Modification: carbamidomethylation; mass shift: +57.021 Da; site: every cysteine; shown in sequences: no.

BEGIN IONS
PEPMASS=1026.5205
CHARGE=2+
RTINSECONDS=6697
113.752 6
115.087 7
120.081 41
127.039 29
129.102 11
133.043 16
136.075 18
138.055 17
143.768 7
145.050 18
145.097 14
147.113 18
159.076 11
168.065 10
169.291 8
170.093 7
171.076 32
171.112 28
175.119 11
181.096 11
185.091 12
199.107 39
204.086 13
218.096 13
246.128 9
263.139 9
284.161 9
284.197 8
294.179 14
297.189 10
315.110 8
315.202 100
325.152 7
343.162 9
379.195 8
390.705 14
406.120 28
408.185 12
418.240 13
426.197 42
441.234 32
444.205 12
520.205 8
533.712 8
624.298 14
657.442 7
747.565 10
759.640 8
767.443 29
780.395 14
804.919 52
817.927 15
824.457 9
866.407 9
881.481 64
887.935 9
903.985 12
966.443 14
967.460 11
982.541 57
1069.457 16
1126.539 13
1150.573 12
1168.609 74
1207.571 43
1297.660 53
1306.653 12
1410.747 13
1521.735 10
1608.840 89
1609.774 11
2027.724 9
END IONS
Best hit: TGSPTPTLEWTGGPGGQLPAK, probability 99%
PTMs: none | Calculated mass: 2051.0324 Da | Error: -2.9 ppm | Share of listed intensity explained: 55% | Bond coverage: 13 of 20 | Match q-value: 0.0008
Ion assignments: 129.102 y1-H2O; 147.113 y1; 159.076 b2; 171.112 int. PT-CO; 181.096 int. PT-H2O; 185.091 int. SP; 199.107 int. PT; 315.202 y3; 325.152 b4-H2O; 343.162 b4; 426.197 b5-H2O; 441.234 int. PTLE; 444.205 b5; 624.298 b7-H2O; 767.443 y8; 804.919 y16 2+; 824.457 y9; 881.481 y10; 903.985 y18 2+; 982.541 y11; 1168.609 y12; 1297.660 y13; 1410.747 y14; 1608.840 y16

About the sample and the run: The sample was taken from Homo sapiens. Proteins were digested with trypsin. Instrument: Q Exactive Plus; fragmentation: HCD.